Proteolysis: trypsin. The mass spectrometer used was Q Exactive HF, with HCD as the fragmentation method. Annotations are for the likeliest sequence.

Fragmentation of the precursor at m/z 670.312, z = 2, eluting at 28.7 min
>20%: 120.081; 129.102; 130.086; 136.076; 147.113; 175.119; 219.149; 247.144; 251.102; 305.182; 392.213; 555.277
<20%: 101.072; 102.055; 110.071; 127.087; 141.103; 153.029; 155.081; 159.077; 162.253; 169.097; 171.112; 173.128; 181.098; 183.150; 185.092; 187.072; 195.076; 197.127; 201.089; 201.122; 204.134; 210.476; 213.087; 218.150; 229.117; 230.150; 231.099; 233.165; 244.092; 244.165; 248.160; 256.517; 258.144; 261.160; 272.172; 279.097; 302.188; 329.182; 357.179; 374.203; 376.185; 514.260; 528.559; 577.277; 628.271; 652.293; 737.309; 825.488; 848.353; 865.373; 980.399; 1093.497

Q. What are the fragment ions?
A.
  147.113 y_1 +K
  218.150 y_2 +A
  577.277 y_5 +TEE
  737.309 y_6 +C(+57.02)
  865.373 y_7 +Q
  980.399 y_8 +D
  247.144 b_2 +VF
  129.102 y_1-H2O
  130.086 y_1-NH3
  201.122 y_2-NH3
  329.182 y_3-H2O
  848.353 y_7-NH3
  219.149 a_2
  357.179 internal-LDQ
  376.185 internal-FLD
  101.072 imm(Q)
  102.055 imm(E)
  120.081 imm(F)

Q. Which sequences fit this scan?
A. VFLDQC(+57.02)TEEAK
Confidence in the match: 99%

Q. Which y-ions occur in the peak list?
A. y1, y2, y5, y6, y7 and y8.

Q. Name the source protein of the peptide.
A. Obg-like ATPase homolog (PHATRDRAFT_23371, B7GBB5), residues 294 to 304.